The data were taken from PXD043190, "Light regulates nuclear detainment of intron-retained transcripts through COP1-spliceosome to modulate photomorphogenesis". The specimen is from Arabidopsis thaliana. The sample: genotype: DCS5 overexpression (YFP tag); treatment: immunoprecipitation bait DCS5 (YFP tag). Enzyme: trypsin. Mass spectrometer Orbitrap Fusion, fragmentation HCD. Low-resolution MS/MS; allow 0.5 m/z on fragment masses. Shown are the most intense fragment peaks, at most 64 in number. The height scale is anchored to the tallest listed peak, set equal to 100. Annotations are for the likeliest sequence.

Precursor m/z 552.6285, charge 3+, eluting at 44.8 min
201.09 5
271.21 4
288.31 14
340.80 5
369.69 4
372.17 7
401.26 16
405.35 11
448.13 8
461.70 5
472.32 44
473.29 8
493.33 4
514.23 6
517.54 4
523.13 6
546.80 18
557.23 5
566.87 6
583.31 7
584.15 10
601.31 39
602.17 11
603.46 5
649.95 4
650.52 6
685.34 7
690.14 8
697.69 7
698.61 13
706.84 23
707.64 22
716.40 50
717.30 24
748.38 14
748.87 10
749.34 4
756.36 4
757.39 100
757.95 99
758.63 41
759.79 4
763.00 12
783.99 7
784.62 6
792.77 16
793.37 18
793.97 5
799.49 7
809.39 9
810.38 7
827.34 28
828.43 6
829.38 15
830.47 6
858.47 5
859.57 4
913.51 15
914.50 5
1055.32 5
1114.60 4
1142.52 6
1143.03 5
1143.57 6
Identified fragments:
- y2, 288.31
- y3, 401.26
- y3(2+), 201.09
- y4, 472.32
- y5, 601.31
- y6, 716.40
- y7, 829.38
- y10, 1142.52
- y11(2+), 649.95
- y12(2+), 706.84
- y13(2+), 757.39
- y14(2+), 793.37
- b5, 514.23
- b8, 827.34
- y2-17, 271.21
- y13-18(2+), 748.38
- b8-18, 809.39
- b8-18(2+), 405.35
- b9-18(2+), 461.70
- prec-18(3+), 546.80
- y4 iso1, 473.29
- y5 iso1, 602.17
- y6 iso1, 717.30
- b8 iso1, 828.43
- y7 iso1, 830.47
Rank 1: AATNRPSELDEAILR [almost certain]
Mods: none | Elemental formula: C69H118N22O25 | Error: -0.1 ppm | Cleavage: one end was not made by the enzyme